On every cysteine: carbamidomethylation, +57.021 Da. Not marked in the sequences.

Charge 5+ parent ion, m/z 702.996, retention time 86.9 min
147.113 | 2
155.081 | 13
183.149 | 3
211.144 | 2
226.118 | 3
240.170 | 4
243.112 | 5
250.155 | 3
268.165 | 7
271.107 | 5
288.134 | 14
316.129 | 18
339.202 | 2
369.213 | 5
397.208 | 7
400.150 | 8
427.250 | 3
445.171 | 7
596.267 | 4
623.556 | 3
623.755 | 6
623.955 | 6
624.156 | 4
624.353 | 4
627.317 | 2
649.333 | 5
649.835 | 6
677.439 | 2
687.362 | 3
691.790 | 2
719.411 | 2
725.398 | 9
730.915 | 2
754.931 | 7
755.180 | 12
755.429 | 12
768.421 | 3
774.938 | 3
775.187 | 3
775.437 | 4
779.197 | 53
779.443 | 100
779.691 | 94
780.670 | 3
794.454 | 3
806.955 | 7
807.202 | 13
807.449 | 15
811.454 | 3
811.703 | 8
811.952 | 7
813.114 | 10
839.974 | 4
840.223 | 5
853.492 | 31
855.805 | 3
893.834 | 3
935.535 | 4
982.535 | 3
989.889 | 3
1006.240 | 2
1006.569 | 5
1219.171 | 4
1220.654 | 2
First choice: GPLEPPQIIKPWSLSCLRPAPPLRPSAALGYK via the M+1 peak (0.90)
Chemical formula: C163H261N43O41S
Calculated mass: 3508.9381 Da
Intensity explained: 11%
Bonds covered: 8 of 31
Protein: Rho guanine nucleotide exchange factor 6 (ARHGEF6, Q15052)
Protein's organism: Homo sapiens
Measured neutral mass: 3509.944 Da (M+1 peak)
Order not fixed by the main ion series: G1-P2, P6-I9, P11-R18, P19-Y31
Assigned peaks:
  147.113 y1
  155.081 b2
  240.170 a3
  250.155 b3-H2O
  268.165 b3
  369.213 a4
  397.208 b4
  719.411 y14 2+
  813.114 y22 3+
  855.805 y23 3+
  1006.240 y27 3+
  1006.569 y27 3+ iso1
  1219.171 y22 2+

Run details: The sample derives from Homo sapiens. Recorded for this sample: strain: NB4; material: cells; medium: RPMI-1640; method: label-free nanoLC-MS/MS, Q Exactive, Top10 HCD. Enzyme used for proteolysis: trypsin. The method of fragmentation was HCD.